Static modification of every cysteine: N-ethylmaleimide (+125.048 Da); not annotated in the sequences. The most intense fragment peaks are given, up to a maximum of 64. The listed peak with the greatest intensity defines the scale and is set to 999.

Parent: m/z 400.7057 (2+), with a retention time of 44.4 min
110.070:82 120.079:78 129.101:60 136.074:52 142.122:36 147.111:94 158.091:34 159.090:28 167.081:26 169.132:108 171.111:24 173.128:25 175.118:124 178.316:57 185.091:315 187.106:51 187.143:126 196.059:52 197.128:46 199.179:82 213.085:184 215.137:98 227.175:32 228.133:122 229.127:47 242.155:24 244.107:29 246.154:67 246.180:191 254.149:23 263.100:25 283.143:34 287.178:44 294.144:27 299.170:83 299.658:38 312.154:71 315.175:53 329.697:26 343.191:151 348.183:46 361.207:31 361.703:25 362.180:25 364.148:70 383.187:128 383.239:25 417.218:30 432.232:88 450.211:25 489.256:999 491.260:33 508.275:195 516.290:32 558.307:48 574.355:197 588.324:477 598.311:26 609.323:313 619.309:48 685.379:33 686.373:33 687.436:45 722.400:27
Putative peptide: DPVGWAR - 99%
Mods: none | Chemical formula: C36H53N11O10 | Precursor error: -1.0 ppm | Intensity explained: 49% | Measured neutral mass: 799.397 Da | Residues the ladder does not order: none
Fragment annotation: 158.09 [y1-17], 159.09 [Imm-W], 169.13 [int PV-28], 175.12 [y1], 185.09 [a2], 197.13 [int PV], 213.09 [b2], 229.13 [y2-17], 244.11 [int GW], 246.15 [y2], 254.15 [int PVG], 294.14 [b3-18], 312.15 [b3], 343.19 [y6^2], 432.23 [y3], 489.26 [y4], 588.32 [y5], 685.38 [y6]

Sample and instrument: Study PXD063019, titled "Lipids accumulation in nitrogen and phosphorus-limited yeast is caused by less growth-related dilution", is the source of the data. Species listed for the study: Yarrowia lipolytica and Rhodotorula toruloides. Sample details: strain: IFO0880; material: cells; method: label-free data-dependent acquisition, Orbitrap Fusion Lumos. The digesting enzyme was trypsin. How were the ions fragmented? By HCD.